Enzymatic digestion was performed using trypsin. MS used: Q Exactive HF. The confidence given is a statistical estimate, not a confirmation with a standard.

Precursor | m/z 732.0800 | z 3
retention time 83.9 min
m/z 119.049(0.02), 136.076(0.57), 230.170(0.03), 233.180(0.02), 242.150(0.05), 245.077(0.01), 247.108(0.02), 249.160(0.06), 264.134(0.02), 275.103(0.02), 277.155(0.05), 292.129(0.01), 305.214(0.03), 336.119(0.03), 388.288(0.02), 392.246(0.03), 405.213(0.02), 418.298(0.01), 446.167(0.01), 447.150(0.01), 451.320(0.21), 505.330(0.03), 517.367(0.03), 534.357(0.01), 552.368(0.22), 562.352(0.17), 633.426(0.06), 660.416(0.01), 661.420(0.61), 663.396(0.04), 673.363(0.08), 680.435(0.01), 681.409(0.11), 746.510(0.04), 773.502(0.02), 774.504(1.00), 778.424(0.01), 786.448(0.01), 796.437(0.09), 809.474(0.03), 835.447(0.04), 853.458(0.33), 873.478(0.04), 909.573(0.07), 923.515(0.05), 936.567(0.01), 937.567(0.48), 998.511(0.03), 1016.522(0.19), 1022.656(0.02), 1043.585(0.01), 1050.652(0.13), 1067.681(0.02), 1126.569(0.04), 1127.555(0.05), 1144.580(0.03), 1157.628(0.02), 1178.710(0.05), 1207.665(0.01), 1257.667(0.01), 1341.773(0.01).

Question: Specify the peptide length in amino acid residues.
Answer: It contains 14 residues.

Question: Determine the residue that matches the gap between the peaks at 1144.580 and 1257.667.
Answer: Gap of 113.087 observed, consistent with residue mass 113.084 for leucine or isoleucine (L/I).

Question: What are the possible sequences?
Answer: (tmtpro)-SLGVLYLQYGDETK(tmtpro) (prob. 99%)

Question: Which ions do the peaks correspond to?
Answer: immonium Y at 136.076 | LQ internal at 242.150 | DE internal at 245.077 | LY-28 internal at 249.160 | QY-28 internal at 264.134 | LY internal at 277.155 | QY internal at 292.129 | whole tag at 305.214 | YGD internal at 336.119 | b(1) at 392.246 | YLQ internal at 405.213 | y(1) at 451.320 | b(2) at 505.330 | a(3) at 534.357 | y(2) at 552.368 | b(3) at 562.352 | a(4) at 633.426 | b(4) at 661.420 | y(3)-18 at 663.396 | y(3) at 681.409 | a(5) at 746.510 | b(5) at 774.504 | y(4)-18 at 778.424 | y(4) at 796.437 | y(5)-18 at 835.447 | y(5) at 853.458 | a(6) at 909.573 | b(6) at 937.567 | y(6)-18 at 998.511 | y(6) at 1016.522 | a(7) at 1022.656 | b(7) at 1050.652 | y(7)-18 at 1126.569 | y(7)-17 at 1127.555 | y(7) at 1144.580 | b(8) at 1178.710 | y(8) at 1257.667 | b(9) at 1341.773

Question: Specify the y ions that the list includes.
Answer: y1, y2, y3, y4, y5, y6, y7 and y8.